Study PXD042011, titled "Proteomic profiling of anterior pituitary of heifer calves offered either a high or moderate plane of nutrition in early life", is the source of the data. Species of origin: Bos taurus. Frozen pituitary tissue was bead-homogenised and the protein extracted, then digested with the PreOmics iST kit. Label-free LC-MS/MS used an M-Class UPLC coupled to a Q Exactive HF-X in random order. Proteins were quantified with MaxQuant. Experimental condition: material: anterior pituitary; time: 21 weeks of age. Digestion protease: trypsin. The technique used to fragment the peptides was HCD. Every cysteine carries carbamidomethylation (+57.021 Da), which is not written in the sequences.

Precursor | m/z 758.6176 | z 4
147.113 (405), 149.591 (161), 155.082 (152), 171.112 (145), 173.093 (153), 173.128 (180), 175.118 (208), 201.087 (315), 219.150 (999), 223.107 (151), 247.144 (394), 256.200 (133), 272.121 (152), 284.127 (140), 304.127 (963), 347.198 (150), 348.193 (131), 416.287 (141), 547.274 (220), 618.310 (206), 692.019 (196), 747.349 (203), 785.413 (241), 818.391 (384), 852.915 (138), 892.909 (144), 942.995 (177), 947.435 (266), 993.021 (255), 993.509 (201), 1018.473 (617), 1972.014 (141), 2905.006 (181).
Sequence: GPEAQAESAAARAELEYGLVAEAEAEAAEK [90%]
Mods: none
Formula: C128H203N35O50
Precursor mass error: -0.2 ppm
Share of listed intensity explained: 33%
Bonds covered: 10 of 29
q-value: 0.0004
From protein: Pro-opiomelanocortin (POMC, P01190)
Residues: 184-213
Organism: Bos taurus
Order not shown by the fragments: G1-P2, A4-V20, E26-A27, A28-E29
Explained peaks: 1018.47 y10+, 147.11 y1+, 818.39 y8+, 947.44 y9+, 547.27 y5+, 618.31 y6+, 747.35 y7+, 155.08 b2+, 347.20 y3+, 892.91 b18-NH3++, 284.13 b3+